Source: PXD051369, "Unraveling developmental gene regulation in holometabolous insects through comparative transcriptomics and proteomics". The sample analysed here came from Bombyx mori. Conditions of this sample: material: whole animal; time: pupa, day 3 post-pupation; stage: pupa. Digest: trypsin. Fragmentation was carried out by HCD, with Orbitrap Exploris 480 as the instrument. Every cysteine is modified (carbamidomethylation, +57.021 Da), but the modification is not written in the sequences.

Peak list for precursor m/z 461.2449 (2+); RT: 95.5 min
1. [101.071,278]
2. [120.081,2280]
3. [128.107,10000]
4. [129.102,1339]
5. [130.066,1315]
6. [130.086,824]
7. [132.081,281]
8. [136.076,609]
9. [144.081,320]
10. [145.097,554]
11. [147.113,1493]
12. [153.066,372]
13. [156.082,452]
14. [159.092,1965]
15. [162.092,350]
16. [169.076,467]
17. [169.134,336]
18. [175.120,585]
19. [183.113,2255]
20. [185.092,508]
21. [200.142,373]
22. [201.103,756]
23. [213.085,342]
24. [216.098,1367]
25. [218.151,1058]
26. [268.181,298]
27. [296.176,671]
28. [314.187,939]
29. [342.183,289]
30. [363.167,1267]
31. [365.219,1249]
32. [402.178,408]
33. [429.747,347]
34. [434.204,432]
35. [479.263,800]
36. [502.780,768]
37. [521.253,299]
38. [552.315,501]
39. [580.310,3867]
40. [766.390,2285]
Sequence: (+42.01)-LWTNFAK (confidence 0.85)
Mods: acetylation on the N-terminus
Formula: C45H64N10O11
Theoretical neutral mass: 920.4756 Da
Precursor mass error: -0.4 ppm
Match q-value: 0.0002
Observed mass: 920.475 Da
Stretches of unproven order: none
Annotated peaks: 120.081 F immonium; 128.107 a1; 129.102 y1-H2O; 130.086 y1-NH3; 147.113 y1; 159.092 W immonium; 200.142 y2-H2O; 216.098 internal TN; 218.151 y2; 314.187 a2; 342.183 b2; 363.167 internal TNF; 365.219 y3; 402.178 internal WTN; 434.204 internal TNFA; 479.263 y4; 580.310 y5; 766.390 y6